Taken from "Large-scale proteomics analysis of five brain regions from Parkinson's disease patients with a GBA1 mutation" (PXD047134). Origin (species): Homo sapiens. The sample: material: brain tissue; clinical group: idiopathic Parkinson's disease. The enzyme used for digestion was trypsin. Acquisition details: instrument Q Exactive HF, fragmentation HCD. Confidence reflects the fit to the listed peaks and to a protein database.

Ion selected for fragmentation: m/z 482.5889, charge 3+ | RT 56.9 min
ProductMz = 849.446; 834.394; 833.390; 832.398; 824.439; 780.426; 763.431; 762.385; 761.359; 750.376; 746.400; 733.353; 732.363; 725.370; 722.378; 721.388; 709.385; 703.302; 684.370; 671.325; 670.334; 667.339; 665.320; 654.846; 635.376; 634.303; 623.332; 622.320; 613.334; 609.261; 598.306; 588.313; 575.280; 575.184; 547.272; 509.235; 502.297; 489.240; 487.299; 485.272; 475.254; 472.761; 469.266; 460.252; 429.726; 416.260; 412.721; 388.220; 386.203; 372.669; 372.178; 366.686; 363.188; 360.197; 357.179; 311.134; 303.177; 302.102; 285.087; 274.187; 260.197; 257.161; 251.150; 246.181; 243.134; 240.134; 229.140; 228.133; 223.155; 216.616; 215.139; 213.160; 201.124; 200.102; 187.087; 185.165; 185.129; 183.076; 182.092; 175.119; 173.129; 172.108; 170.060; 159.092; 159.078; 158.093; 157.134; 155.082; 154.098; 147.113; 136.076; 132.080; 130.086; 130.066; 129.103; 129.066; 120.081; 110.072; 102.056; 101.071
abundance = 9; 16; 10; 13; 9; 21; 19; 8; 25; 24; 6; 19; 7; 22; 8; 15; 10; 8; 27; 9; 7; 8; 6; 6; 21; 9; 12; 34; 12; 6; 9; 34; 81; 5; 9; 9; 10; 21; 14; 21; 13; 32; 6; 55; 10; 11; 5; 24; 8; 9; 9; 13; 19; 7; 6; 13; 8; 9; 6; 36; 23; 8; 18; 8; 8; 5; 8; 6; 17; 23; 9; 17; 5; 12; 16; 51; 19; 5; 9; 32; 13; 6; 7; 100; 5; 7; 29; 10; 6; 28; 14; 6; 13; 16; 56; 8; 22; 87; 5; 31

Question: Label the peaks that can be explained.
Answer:
  175.119 y1 +R
  360.197 y3 +QG
  489.240 y4 +E
  588.313 y5 +V
  725.370 y6 +H
  363.188 y6^2
  824.439 y7 +V
  412.721 y7^2
  469.266 y8^2 +I
  598.306 y10^2 +EE
  654.846 y11^2 +L
  251.150 b2 +HL
  509.235 b4 +EE
  622.320 b5 +I
  721.388 b6 +V
  429.726 b7^2 +H
  158.093 y1-NH3
  460.252 y8-H2O^2
  223.155 a2
  357.179 int. VEQ
  372.178 int. LEE
  101.071 immonium Q
  102.056 immonium E
  110.072 immonium H

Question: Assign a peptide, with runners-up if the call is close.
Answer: HLEEIVHVEQGR (prob. 99%)
Probably co-isolated: KQEVQAWDGEVR (3+), giving b2 257.161, y2 274.187, b3 386.203, b4 485.272, y5 575.280, b5 613.334, b6 684.370, y6 761.359, y7 832.398